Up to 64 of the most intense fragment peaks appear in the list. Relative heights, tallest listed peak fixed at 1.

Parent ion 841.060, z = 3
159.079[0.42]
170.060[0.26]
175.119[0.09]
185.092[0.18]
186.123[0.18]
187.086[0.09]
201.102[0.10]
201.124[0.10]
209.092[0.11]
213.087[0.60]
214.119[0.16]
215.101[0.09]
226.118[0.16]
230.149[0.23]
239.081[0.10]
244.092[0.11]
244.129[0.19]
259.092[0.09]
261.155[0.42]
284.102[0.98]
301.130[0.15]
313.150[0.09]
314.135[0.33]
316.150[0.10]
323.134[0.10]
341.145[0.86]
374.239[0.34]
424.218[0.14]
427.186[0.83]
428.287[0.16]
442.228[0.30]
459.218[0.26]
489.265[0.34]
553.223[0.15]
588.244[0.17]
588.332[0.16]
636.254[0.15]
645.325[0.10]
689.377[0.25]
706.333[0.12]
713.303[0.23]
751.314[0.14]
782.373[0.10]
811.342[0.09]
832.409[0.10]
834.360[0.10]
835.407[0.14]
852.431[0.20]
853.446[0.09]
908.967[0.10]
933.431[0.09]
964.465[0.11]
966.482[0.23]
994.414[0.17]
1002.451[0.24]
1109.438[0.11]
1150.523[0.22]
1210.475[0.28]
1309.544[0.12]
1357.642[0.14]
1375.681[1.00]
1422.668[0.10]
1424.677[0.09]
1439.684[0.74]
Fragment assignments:
244.129 y(2)-NH3
261.155 y(2)
284.102 b(2)-NH3
301.130 b(2)
314.135 internal PDT
316.150 internal TVD
341.145 internal PDQ
374.239 y(3)
442.228 internal PDTK
489.265 y(4)
553.223 internal PDQPD
588.244 internal PTM[Oxidation]QN
588.332 y(5)
689.377 y(6)
835.407 y(7)-NH3
852.431 y(7)
966.482 y(8)
1375.681 y(12)-CH4SO
1422.668 y(12)-NH3
1439.684 y(12)
Putative IDs:
  WNPDQPDTKPTM[Oxidation]QNYTVDLNK (0.90)
Mods: oxidation on M12
Formula: C109H165N29O38S
Calculated monoisotopic mass: 2520.1591 Da
Bonds covered: 9 of 20
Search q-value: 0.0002
Protein: Succinate dehydrogenase [ubiquinone] iron-sulfur subunit, mitochondrial (g.18383, A0A1B6GN00)
Location: 11-31
Observed mass: 2520.158 Da
Stretches of unproven order: W1-N2, P3-K9, P10-Q13, N20-K21

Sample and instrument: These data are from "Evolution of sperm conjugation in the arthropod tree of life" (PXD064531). Sample details: organism: Cuerna striata; material: spermatostyles (pooled from several males); extract: SDS-PAGE gel slice, in-gel tryptic digest; fraction: gel slice 2. The digest was prepared with trypsin. Mass spectrometer: Orbitrap Fusion Lumos.